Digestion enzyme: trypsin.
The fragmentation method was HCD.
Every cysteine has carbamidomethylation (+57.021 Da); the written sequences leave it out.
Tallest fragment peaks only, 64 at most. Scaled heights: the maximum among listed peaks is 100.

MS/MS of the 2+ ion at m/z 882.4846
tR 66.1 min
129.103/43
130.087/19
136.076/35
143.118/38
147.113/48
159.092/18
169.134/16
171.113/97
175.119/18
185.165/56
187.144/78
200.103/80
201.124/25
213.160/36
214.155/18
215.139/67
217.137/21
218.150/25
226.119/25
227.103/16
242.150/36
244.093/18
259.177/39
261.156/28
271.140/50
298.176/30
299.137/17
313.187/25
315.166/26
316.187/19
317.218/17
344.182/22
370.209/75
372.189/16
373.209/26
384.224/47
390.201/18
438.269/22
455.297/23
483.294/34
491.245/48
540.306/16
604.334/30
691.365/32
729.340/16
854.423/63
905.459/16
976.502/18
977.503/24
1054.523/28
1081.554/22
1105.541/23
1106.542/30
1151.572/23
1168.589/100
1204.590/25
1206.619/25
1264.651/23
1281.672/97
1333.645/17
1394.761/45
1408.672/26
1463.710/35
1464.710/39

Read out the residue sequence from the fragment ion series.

Precursor neutral mass is 1762.955 Da (m/z 882.4846, charge state 2+).

The y ions, taken from the C-terminus, build up from water plus a proton (19.018):
y1 147.113: +128.095 = K
y2 261.156: +114.043 = N
y3 390.201: +129.045 = E
y4 491.245: +101.044 = T
y5 604.334: +113.089 = L/I
y6 691.365: +87.031 = S
y7 854.423: +163.058 = Y
y9 1081.554: +227.131 = a gap (could be A + R, or L/I + N, or Q + V, in either order)
y10 1168.589: +87.035 = S
y11 1281.672: +113.083 = L/I
y12 1394.761: +113.089 = L/I
Spacing between the final y ion and MH+: 369.20 = a stretch that the mass alone does not identify

From the N-terminus, the b series, with one proton (1.007) as its origin:
b2 171.113: +170.106 = a gap (could be A + V, or G + L/I, in either order)
b3 242.150: +71.037 = A
b4 370.209: +128.059 = Q
b5 483.294: +113.085 = L/I

Reading, N- to C-terminus: [170.106 Da]AQLLS[227.131 Da]YSLTENK (unresolved stretches are given as masses). I and L are not distinguished.

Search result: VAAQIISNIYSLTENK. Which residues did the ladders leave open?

170.106 Da is VA, whose residues add up to 170.106.
227.131 Da is NI, whose residues add up to 227.127.
The whole peptide comes to 1762.947 Da, against 1762.955 measured.

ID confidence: firm, 99%
Matched peaks:
* 147.113 = y1 +K
* 261.156 = y2 +N
* 390.201 = y3 +E
* 491.245 = y4 +T
* 604.334 = y5 +L
* 691.365 = y6 +S
* 854.423 = y7 +Y
* 1081.554 = y9 +NI
* 1168.589 = y10 +S
* 1281.672 = y11 +I
* 1394.761 = y12 +I
* 171.113 = b2 +VA
* 242.150 = b3 +A
* 370.209 = b4 +Q
* 483.294 = b5 +I
* 129.103 = y1-18
* 130.087 = y1-17
* 372.189 = y3-18
* 1151.572 = y10-17
* 1264.651 = y11-17
* 143.118 = a2
* 214.155 = a3
* 455.297 = a5
* 200.103 = int. AQ
* 201.124 = int. IS
* 244.093 = int. EN
* 271.140 = int. AAQ
* 313.187 = int. AQI
* 315.166 = int. ISN
* 344.182 = int. LTE
* 384.224 = int. AAQI
* 136.076 = Imm-Y
Probable co-eluting peptide: TITLEVEASDTIENVK (2+, m/z 881.46): b2 215.139, b3 316.187, y8 905.459, y9 976.502, y10 1105.541, y12 1333.645